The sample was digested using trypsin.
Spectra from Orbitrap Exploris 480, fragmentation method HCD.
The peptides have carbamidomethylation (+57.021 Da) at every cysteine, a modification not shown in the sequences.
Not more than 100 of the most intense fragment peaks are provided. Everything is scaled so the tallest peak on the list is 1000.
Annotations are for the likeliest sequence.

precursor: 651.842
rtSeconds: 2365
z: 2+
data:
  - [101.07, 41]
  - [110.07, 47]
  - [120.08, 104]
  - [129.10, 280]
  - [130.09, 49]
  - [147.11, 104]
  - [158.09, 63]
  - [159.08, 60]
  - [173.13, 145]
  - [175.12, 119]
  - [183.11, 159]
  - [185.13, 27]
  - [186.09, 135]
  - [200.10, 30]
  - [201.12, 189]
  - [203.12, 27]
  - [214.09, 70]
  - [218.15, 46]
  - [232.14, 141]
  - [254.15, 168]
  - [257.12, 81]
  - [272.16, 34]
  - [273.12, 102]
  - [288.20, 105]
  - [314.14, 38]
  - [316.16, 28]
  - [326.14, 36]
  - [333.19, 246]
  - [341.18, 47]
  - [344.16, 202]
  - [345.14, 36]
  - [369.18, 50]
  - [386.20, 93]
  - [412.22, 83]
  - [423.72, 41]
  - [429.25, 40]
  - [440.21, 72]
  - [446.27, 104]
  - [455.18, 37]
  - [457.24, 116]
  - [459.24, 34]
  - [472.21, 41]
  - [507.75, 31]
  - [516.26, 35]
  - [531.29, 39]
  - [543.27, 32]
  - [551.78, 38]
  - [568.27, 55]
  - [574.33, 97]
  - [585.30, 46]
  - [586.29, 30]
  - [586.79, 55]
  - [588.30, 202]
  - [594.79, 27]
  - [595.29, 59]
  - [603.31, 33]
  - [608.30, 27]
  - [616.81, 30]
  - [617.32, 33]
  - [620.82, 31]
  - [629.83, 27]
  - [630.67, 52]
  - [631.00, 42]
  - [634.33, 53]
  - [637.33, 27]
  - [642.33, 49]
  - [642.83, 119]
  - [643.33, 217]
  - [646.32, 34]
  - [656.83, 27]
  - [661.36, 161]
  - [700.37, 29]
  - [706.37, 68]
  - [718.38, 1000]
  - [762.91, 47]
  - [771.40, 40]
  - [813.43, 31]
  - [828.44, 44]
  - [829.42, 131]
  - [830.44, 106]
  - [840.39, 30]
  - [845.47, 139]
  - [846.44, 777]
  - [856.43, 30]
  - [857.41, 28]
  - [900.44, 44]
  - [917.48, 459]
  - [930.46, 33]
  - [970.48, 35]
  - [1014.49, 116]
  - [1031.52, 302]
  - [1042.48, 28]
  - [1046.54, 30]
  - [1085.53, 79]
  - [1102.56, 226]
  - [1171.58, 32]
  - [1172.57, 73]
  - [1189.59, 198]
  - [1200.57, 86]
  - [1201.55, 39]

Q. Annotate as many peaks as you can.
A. y1 = 175.12, y2 = 232.14, y3 = 333.19, y4 = 446.27, y5 = 574.33, y6 = 661.36, y7 = 718.38, y8 = 846.44, y8^2+ = 423.72, y9 = 917.48, y9^2+ = 459.24, y10 = 1031.52, y10^2+ = 516.26, y11 = 1102.56, y11^2+ = 551.78, y12 = 1189.59, y12^2+ = 595.29, b2 = 201.12, b3 = 272.16, b4 = 386.20, b5 = 457.24, b6 = 585.30, b9 = 857.41, y1-17 = 158.09, y3-17 = 316.16, y4-17 = 429.25, y7-18 = 700.37, y8-18 = 828.44, y8-17 = 829.42, y10-17 = 1014.49, y10-17^2+ = 507.75, y11-17 = 1085.53, y11-17^2+ = 543.27, y12-18 = 1171.58, y12-17 = 1172.57, y12-18^2+ = 586.29, y12-17^2+ = 586.79, b2-18 = 183.11, b3-18 = 254.15, b4-17 = 369.18, b5-17 = 440.21, b6-17 = 568.27, b9-17 = 840.39, a2 = 173.13, precursor-18^2+ = 642.83, precursor-17^2+ = 643.33, int. SA = 159.08, int. AN = 186.09, int. AQ = 200.10, int. ANA = 257.12, int. SAN = 273.12, int. NAQ = 314.14, int. SANA = 344.16, imm(Q) = 101.07

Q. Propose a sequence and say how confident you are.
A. ISANAQGSQITGR (99%)